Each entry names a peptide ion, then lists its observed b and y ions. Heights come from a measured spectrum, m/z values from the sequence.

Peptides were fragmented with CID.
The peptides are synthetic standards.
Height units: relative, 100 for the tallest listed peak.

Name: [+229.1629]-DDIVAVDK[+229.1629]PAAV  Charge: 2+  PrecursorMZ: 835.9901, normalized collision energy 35
345.20 9 b1
357.21 1 y4
460.22 47 b2
500.31 1 y8++
573.31 23 b3
657.89 58 b8++
672.38 30 b4
706.41 6 b9++
714.47 100 y5
741.93 36 b10++
743.41 31 b5
777.45 52 b11++
842.48 9 b6
928.57 13 y7
957.51 91 b7
999.60 25 y8
1098.67 18 y9
1211.76 21 y10
1314.77 4 b8
1326.78 6 y11

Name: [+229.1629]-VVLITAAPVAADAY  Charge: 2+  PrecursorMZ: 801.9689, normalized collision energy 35
329.24 4 b1
368.15 1 y3
428.31 3 b2
439.18 1 y4
510.22 6 y5
541.39 4 b3
654.48 20 b4
706.34 47 y7
755.52 6 b5
777.38 18 y8
826.56 24 b6
848.41 3 y9
897.60 100 b7
949.46 12 y10
1062.55 2 y11
1093.72 19 b9
1164.76 5 b10
1175.63 2 y12
1235.79 4 b11
1274.70 1 y13
1350.82 2 b12

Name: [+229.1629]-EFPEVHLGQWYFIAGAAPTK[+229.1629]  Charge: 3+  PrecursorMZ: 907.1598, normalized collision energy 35
376.28 5 y1
484.76 3 b6++
541.30 1 b7++
574.38 45 y3
633.84 5 b9++
645.41 23 y4
716.45 8 y5
726.88 6 b10++
732.38 4 b4
773.47 26 y6
808.41 14 b11++
831.45 3 b5
844.51 16 y7
876.49 2 y14++
881.94 23 b12++
938.49 29 b13++
957.59 7 y8
968.50 2 b6
974.00 51 b14++
994.55 3 y16++
1002.51 18 b15++
1038.03 49 b16++
1073.55 100 b17++
1081.59 2 b7
1104.66 6 y9
1172.60 3 b19++
1266.67 1 b9
1267.72 3 y10
1453.80 1 y11

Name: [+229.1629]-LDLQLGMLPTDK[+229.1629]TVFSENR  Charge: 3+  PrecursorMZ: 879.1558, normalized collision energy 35
289.16 15 y2
343.25 11 b1
376.19 5 y6++
418.20 2 y3
458.28 59 b2
505.24 9 y4
571.37 16 b3
605.34 100 y8++
652.30 13 y5
662.86 8 y9++
699.42 46 b4
713.38 2 y10++
751.37 13 y6
761.91 83 y11++
812.51 27 b5
818.45 29 y12++
852.42 14 y7
869.53 22 b6
883.97 1 y13++
892.52 9 b12++
912.48 38 y14++
943.05 6 b13++
969.02 30 y15++
992.58 21 b14++
1000.57 46 b7
1033.05 6 y16++
1066.12 20 b15++
1089.59 84 y17++
1109.63 9 b16++
1113.65 43 b8
1147.11 31 y18++
1174.15 48 b17++
1209.68 16 y8
1210.71 9 b9
1231.17 15 b18++
1311.75 1 b10
1324.71 3 y9
1425.75 3 y10
1426.78 33 b11
1522.81 25 y11
1635.89 3 y12
1823.95 2 y14

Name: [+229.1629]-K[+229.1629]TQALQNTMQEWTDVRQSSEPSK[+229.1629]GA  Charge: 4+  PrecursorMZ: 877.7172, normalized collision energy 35
344.71 6 y5++
408.77 14 b3++
444.29 9 b4++
500.83 15 b5++
504.33 3 y3
530.95 1 y13+++
560.30 1 y9++
564.86 16 b6++
587.43 5 b1
591.37 2 y4
592.97 2 y14+++
621.88 24 b7++
635.99 2 y15+++
638.35 5 y10++
672.41 24 b8++
678.67 5 y16+++
687.88 100 y11++
688.42 99 y5
722.35 3 y17+++
737.93 14 b9++
745.39 8 y12++
756.04 3 y18+++
794.05 7 y19+++
795.92 15 y13++
797.09 12 b16+++
801.96 21 b10++
816.53 11 b3
817.46 9 y6
836.74 7 y20+++
839.78 9 b17+++
866.48 16 b11++
868.79 11 b18+++
887.57 7 b4
888.96 13 y14++
897.80 2 b19+++
898.11 2 y22+++
904.49 5 y7
940.82 16 b20+++
953.48 18 y15++
959.52 9 b12++
973.17 4 b21+++
974.48 3 y24+++
991.53 4 y8
1000.66 11 b5
1002.18 7 b22+++
1010.04 12 b13++
1017.51 20 y16++
1067.55 67 b14++
1083.03 21 y17++
1117.09 18 b15++
1119.58 7 y9
1128.71 10 b6
1133.55 11 y18++
1140.27 2 b24+++
1190.57 21 y19++
1195.14 2 b16++
1242.76 3 b7
1254.60 9 y20++
1259.17 2 b17++
1275.69 1 y10
1302.68 2 b18++
1311.15 5 y21++
1343.80 2 b8
1346.66 6 y22++
1374.75 4 y11
1410.69 8 y23++
1461.22 1 y24++
1474.85 1 b9

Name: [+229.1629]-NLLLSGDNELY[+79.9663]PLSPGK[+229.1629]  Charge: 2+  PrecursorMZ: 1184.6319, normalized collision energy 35
344.21 4 b1
376.28 24 y1
433.30 4 y2
457.30 14 b2
530.35 56 y3
570.38 23 b3
592.32 2 y8++
617.38 25 y4
656.84 2 y9++
683.47 27 b4
713.86 3 y10++
730.47 7 y5
770.50 15 b5
771.38 27 y11++
799.89 3 y12++
827.52 100 y6
843.40 5 y13++
899.94 33 y14++
942.55 60 b7
956.49 5 y15++
1013.03 7 y16++
1056.59 14 b8
1070.55 21 y7
1185.63 4 b9
1298.72 24 b10
1312.68 6 y9
1426.72 37 y10
1541.74 65 y11
1598.77 10 y12
1638.80 2 b12
1685.80 16 y13
1751.88 9 b13
1798.88 7 y14
1838.91 5 b14
1911.97 3 y15
1992.99 6 b16

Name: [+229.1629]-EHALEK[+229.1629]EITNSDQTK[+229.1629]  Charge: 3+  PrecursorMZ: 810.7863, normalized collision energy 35
248.64 2 b2++
359.21 24 b1
360.71 3 y4++
376.28 20 y1
477.32 14 y2
496.27 16 b2
511.77 2 y7++
567.31 17 b3
568.31 7 y8++
583.85 25 b6++
605.38 90 y3
648.37 91 b7++
680.39 19 b4
704.91 65 b8++
720.41 13 y4
755.44 28 b9++
807.44 1 y5
812.46 2 b10++
855.97 13 b11++
875.98 15 y11++
913.49 100 b12++
921.48 21 y6
932.53 29 y12++
968.04 42 y13++
977.52 19 b13++
1022.53 42 y7
1028.04 12 b14++
1036.57 82 y14++
1135.62 22 y8
1264.66 5 y9
1295.74 2 b7
1408.82 1 b8
1623.91 1 b10

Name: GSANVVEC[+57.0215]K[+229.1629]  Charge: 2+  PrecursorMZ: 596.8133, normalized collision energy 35
330.14 4 b4
376.28 21 y1
382.71 3 y4++
429.21 24 b5
432.25 10 y5++
489.27 7 y6++
524.79 8 y7++
528.28 21 b6
536.31 52 y2
568.30 6 y8++
657.32 11 b7
665.35 89 y3
764.42 100 y4
817.35 7 b8
863.49 10 y5
977.53 2 y6

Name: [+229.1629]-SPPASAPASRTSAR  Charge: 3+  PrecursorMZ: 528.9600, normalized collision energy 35
175.12 8 y1
317.20 24 b1
333.19 2 y3
339.19 2 y6++
414.26 20 b2
423.23 11 y8++
434.24 8 y4
458.75 3 y9++
502.27 7 y10++
511.31 4 b3
537.79 3 y11++
576.32 6 b10++
582.34 10 b4
586.31 11 y12++
626.85 10 b11++
634.84 100 y13++
669.38 20 b5
670.36 20 b12++
677.37 2 y6
705.88 30 b13++
740.41 21 b6
845.46 4 y8

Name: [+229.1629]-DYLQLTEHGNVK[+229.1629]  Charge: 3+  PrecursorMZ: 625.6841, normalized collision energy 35
323.71 2 y4++
345.20 5 b1
376.28 37 y1
392.24 47 y5++
456.76 4 y6++
475.34 21 y2
507.28 6 y7++
508.26 18 b2
563.82 3 y8++
589.39 32 y3
615.32 22 b8++
621.34 1 b3
643.83 25 b9++
646.41 100 y4
684.40 2 y10++
700.85 37 b10++
749.40 36 b4
750.39 40 b11++
765.93 11 y11++
783.47 26 y5
862.49 19 b5
912.51 8 y6
963.53 15 b6
1013.56 4 y7
1092.58 36 b7
1126.64 1 y8